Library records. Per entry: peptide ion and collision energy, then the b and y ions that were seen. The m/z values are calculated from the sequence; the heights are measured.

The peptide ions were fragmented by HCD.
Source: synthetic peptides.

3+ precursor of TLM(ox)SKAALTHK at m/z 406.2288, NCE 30
147.1128  41% y_1
215.1390  28% b_2
284.1717  32% y_2
285.1739  10% y_5 2+
320.6925  3% y_6 2+
362.1744  5% b_3
384.7400  11% y_7 2+
385.2194  25% y_3
428.2560  20% y_8 2+
498.3035  21% y_4
501.7737  100% y_9 2+
558.3157  35% y_10 2+
569.3406  26% y_5
640.3777  48% y_6
648.3385  3% b_6
719.3756  11% b_7
768.4727  11% y_7
832.4597  3% b_8
855.5047  17% y_8

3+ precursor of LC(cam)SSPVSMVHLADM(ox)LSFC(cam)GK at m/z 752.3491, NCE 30
147.1128  6% y_1
204.1343  17% y_2
274.1220  89% b_2
361.1540  10% b_3
364.1649  27% y_3
511.2333  7% y_4
549.7571  5% b_10 2+
598.2654  7% y_5
647.7996  15% y_11 2+
806.3701  39% y_14 2+
858.3848  10% y_7
904.4306  87% y_16 2+
947.9467  39% y_17 2+
991.4626  100% y_18 2+
1044.4489  22% y_9
1071.4780  27% y_19 2+
1157.5330  18% y_10
1294.5918  25% y_11

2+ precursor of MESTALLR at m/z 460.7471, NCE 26
175.1190  4% y_1
261.0904  36% b_2
287.1896  1% y_5 2+
288.2030  4% y_2
330.7056  1% y_6 2+
348.1224  4% b_3
401.2871  6% y_3
472.3242  10% y_4
520.2072  1% b_5
573.3719  14% y_5
660.4039  100% y_6
789.4465  33% y_7

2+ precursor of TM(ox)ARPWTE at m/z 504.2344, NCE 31
148.0604  31% y_1
238.6179  1% b_4 2+
249.0903  5% b_2
249.1081  24% y_2
287.1443  2% b_5 2+
320.1275  2% b_3
380.1840  8% b_6 2+
430.7078  10% b_7 2+
435.1874  1% y_3
453.7105  1% y_7 2+
476.2286  15% b_4
532.2402  8% y_4
573.2814  2% b_5
688.3413  9% y_5
759.3784  100% y_6
860.4083  12% b_7
906.4138  10% y_7

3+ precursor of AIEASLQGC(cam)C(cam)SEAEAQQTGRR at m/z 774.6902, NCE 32
175.1190  7% y_1
185.1284  40% b_2
314.1711  21% b_3
385.2082  6% b_4
408.7254  1% y_7 2+
472.2402  8% b_5
508.7652  6% y_9 2+
573.2865  1% y_10 2+
616.8026  5% y_11 2+
696.8179  8% y_12 2+
776.8332  15% y_13 2+
805.3439  100% y_14 2+
816.4435  4% y_7
869.3732  66% y_15 2+
925.9152  44% y_16 2+
969.4313  69% y_17 2+
1004.9498  65% y_18 2+
1016.5232  1% y_9
1069.4711  69% y_19 2+

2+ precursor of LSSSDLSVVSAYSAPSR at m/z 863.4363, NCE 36
175.1190  24% y_1
201.1234  22% b_2
262.1510  2% y_2
288.1554  4% b_3
359.2037  32% y_3
375.1874  5% b_4
430.2408  17% y_4
490.2144  19% b_5
517.2729  29% y_5
603.2985  2% b_6
680.3362  27% y_6
751.3734  27% y_7
838.4053  94% y_8
937.4738  100% y_9
1036.5422  50% y_10
1123.5742  96% y_11
1236.6583  26% y_12
1351.6852  17% y_13
1438.7173  9% y_14
1525.7493  8% y_15
1612.7812  4% y_16

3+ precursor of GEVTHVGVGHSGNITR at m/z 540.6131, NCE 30
175.1190  24% y_1
187.0713  69% b_2
276.1666  7% y_2
286.1397  18% b_3
387.1874  17% b_4
392.7067  26% y_7 2+
421.2174  18% y_8 2+
487.2462  33% b_10 2+
499.2623  71% y_10 2+
503.2936  8% y_4
524.2463  19% b_5
530.7621  14% b_11 2+
548.7965  63% y_11 2+
560.3151  40% y_5
616.2944  9% b_13 2+
617.3260  83% y_12 2+
623.3148  22% b_6
647.3471  100% y_6
667.8499  89% y_13 2+
672.8364  9% b_14 2+
680.3362  12% b_7
717.3840  54% y_14 2+
779.4046  7% b_8
784.4060  9% y_7
836.4261  29% b_9
841.4275  17% y_8
940.4959  7% y_9
997.5174  21% y_10
1096.5858  11% y_11

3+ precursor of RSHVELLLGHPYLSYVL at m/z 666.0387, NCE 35
132.1019  56% y_1
231.1703  26% y_2
305.1588  8% b_5 2+
361.7008  16% b_6 2+
381.1993  8% b_3
418.2429  10% b_7 2+
480.2677  8% b_4
571.8251  100% b_10 2+
609.3104  25% b_5
620.3515  31% b_11 2+
701.8831  73% b_12 2+
722.3944  19% b_6
758.4252  55% b_13 2+
758.9241  40% y_13 2+
801.9412  41% b_14 2+
835.4785  17% b_7
883.4728  9% b_15 2+
948.5625  26% b_8
1005.5840  55% b_9
1142.6429  97% b_10

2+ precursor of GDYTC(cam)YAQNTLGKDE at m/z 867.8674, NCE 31
148.0604  4% y_1
173.0557  4% b_2
263.0874  19% y_2
336.1190  30% b_3
391.1823  34% y_3
437.1667  31% b_4
448.2038  100% y_4
561.2878  36% y_5
597.1973  9% b_5
662.3356  28% y_6
760.2607  6% b_6
776.3785  35% y_7
831.2978  6% b_7
904.4371  20% y_8
959.3564  3% b_8
975.4742  57% y_9
1073.3993  2% b_9
1138.5375  41% y_10
1298.5681  38% y_11
1399.6158  15% y_12

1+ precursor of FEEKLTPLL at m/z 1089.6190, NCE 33
245.1860  11% y_2
277.1183  42% b_2
342.2387  22% y_3
406.1609  38% b_3
443.2864  14% y_4
534.2559  23% b_4
647.3399  77% b_5
748.3876  100% b_6

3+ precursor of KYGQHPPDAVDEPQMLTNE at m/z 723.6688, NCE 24
148.0604  16% y_1
262.1034  39% y_2
363.1510  31% y_3
462.2221  3% b_8 2+
476.2351  7% y_4
477.2456  3% b_4
547.2749  8% b_10 2+
604.7884  12% b_11 2+
614.3045  16% b_5
669.3097  51% b_12 2+
717.8361  5% b_13 2+
781.8654  100% b_14 2+
832.3869  10% y_7
847.3856  87% b_15 2+
903.9276  85% b_16 2+
954.4515  45% b_17 2+
1011.4729  10% b_18 2+
1337.6121  5% b_12